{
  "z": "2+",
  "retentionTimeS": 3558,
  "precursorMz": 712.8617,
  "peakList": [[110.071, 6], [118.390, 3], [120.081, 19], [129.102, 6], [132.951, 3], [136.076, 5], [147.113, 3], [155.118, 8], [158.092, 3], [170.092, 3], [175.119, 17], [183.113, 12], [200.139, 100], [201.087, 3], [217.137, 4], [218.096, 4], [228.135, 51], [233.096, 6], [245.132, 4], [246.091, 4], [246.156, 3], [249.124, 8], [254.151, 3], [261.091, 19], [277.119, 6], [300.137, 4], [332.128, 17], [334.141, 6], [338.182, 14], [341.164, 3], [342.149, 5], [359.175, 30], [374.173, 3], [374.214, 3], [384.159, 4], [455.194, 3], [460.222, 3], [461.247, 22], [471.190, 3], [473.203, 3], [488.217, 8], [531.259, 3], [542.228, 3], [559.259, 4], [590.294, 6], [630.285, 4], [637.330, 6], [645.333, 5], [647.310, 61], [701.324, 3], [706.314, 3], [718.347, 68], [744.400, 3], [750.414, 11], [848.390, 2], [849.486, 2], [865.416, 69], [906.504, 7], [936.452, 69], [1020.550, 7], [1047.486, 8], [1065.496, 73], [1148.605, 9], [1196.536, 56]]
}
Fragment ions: [(120.081, "immonium F"), (136.076, "immonium Y"), (158.092, "y1-NH3"), (175.119, "y1"), (249.124, "a2"), (277.119, "b2"), (334.141, "b3"), (338.182, "y2"), (637.330, "y5"), (750.414, "y6"), (849.486, "y7"), (906.504, "y8"), (1020.550, "y9"), (1148.605, "y11")]
Suggested sequence: FEGANGVILADYR, 0.90
Modified residues: none; Molecular formula: C64H97N17O20; Precursor mass error: -0.5 ppm; Intensity explained: 13%; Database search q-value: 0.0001; Source protein: Large ribosomal subunit protein uL10 (rplJ, A0A857DEE6); Organism: Dehalobacter restrictus; Precursor neutral mass: 1423.709 Da
Likely co-fragmented peptide: NLMEAFAGESQAR, 2+, precursor 712.34. Ions: b2 228.135, y2 246.156, b3 359.175, y3 374.214, y4 461.247, b4 488.217, b5 559.259, y6 647.310, y7 718.347, y8 865.416, y9 936.452, y10 1065.496, y11 1196.536

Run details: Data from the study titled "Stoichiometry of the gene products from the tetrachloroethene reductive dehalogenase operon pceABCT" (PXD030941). The specimen is from Dehalobacter restrictus. Digested with trypsin. Instrument = Orbitrap Exploris 480; fragmentation = HCD.